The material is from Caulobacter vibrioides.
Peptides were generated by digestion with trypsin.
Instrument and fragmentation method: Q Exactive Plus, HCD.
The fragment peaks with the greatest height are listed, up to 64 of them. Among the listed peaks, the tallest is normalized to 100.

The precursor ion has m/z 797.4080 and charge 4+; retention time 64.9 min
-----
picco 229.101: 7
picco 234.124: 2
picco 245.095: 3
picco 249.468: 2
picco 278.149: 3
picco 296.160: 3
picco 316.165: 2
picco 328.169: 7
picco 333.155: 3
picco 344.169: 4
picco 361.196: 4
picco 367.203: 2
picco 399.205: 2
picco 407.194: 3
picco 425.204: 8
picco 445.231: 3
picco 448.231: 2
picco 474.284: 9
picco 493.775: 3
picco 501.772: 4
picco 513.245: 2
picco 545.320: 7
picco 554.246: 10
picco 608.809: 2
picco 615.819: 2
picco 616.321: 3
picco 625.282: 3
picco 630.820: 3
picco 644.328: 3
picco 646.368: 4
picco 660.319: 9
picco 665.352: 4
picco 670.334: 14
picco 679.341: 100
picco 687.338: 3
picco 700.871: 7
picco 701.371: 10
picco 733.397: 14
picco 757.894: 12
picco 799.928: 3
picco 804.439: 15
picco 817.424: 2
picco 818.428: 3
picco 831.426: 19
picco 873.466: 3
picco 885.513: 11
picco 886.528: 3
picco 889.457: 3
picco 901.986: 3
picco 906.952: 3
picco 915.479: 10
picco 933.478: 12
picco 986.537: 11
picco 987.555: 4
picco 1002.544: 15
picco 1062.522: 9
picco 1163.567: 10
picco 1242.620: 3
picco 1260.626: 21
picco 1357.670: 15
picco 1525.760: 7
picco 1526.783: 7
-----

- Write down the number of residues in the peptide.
  Length: 29 residues.

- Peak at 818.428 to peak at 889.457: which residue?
  Taking the difference yields 71.029, in agreement with alanine (A), residue mass 71.037.

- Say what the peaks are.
  y2 +WR 361.196, y3 +I 474.284, y4 +A 545.320, y5 +T 646.368, y6 +S 733.397, y6++ 367.203, y7 +A 804.439, y8 +E 933.478, y9 +E 1062.522, y10 +T 1163.567, y11 +P 1260.626, y11++ 630.820, y12 +P 1357.670, y12++ 679.341, y14 +PA 1525.760, b7 818.428, b8 +A 889.457, b8++ 445.231, b9 +L 1002.544, b9++ 501.772, b11++ +PM 615.819, b12++ +V 665.352, b13++ +A 700.871, b14++ +N 757.894, b15++ +F 831.426, b17++ +PA 915.479, y2-NH3 344.169, y11-H2O 1242.620, y12-H2O++ 670.334, b17-NH3++ 906.952, internal-PM 229.101, internal-PPT-H2O 278.149, internal-PPT 296.160, internal-FPA 316.165, internal-PMV 328.169, internal-ANF 333.155, internal-PMVA 399.205, internal-PPTE 425.204, internal-PMVAN 513.245, internal-PPTEE 554.246, internal-PPTEEA 625.282, internal-PMVANF 660.319, b11++ isotope 616.321, b13++ isotope 701.371

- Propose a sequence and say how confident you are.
  1. RKGM(ox)DTLALPMVANFPAPPTEEASTAIWR, probability 0.98